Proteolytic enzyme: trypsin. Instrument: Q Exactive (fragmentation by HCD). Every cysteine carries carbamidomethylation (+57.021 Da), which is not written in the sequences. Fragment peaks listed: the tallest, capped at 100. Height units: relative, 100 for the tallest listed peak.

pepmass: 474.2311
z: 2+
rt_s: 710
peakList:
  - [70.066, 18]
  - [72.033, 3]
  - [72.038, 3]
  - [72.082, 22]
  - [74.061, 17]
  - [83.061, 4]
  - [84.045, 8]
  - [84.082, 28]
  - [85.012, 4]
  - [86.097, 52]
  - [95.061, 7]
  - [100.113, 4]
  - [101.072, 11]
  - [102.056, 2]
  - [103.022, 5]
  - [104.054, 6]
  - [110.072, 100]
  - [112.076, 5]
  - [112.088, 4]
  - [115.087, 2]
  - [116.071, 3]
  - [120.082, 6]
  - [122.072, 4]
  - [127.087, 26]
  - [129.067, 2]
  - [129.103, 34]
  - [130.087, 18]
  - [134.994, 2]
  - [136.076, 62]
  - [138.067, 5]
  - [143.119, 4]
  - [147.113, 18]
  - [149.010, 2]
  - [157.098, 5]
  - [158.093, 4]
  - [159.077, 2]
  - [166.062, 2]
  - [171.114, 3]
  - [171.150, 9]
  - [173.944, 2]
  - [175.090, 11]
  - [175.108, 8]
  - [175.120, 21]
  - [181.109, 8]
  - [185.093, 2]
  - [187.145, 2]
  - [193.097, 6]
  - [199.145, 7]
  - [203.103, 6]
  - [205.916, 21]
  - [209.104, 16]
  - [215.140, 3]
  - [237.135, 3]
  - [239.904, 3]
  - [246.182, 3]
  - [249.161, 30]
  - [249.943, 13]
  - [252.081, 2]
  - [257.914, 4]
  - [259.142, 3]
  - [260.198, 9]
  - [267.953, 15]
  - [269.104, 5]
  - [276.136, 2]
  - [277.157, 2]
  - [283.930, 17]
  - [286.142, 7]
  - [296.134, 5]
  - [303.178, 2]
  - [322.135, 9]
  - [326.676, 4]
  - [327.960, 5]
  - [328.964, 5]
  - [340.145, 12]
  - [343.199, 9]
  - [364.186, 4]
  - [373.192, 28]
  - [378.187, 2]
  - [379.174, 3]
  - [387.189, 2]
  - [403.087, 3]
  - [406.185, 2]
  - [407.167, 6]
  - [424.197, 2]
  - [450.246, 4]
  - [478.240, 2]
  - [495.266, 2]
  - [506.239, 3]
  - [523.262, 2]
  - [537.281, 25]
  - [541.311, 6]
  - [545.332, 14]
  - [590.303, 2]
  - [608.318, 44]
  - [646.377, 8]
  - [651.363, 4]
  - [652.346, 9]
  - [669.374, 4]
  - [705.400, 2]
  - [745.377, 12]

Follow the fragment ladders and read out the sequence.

The neutral mass calculated from the precursor m/z 474.2311 and charge 2+ is 946.448 Da.

The y ladder begins at 19.018 (water plus a proton) and is read from the C-terminus:
y1 175.120: +156.102 = R
y2 303.178: +128.058 = Q
y3 450.246: +147.068 = F
y4 537.281: +87.035 = S
y5 608.318: +71.037 = A
y6 745.377: +137.059 = H
Last y ion to MH+: 202.08 = a gap that could be A + M, or D + S, or T + T

Combined: (202.08 Da)HASFQR. These steps give only the mass of each gap.

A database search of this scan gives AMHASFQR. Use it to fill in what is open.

202.08 Da is AM, whose residues add up to 202.078.
Whole peptide: calculated 946.444 Da, measured 946.448.

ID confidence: confident, 99%
Fragment ions: 175.120 y_1, 303.178 y_2, 450.246 y_3, 537.281 y_4, 608.318 y_5, 745.377 y_6, 373.192 y_6^2, 340.145 b_3, 158.093 y_1-NH3, 590.303 y_5-H2O, 364.186 y_6-H2O^2, 322.135 b_3-H2O, 175.090 a_2, 296.134 internal HAS, 84.045 immonium Q-NH3, 101.072 immonium Q, 104.054 immonium M, 110.072 immonium H, 112.088 immonium R-NH3, 120.082 immonium F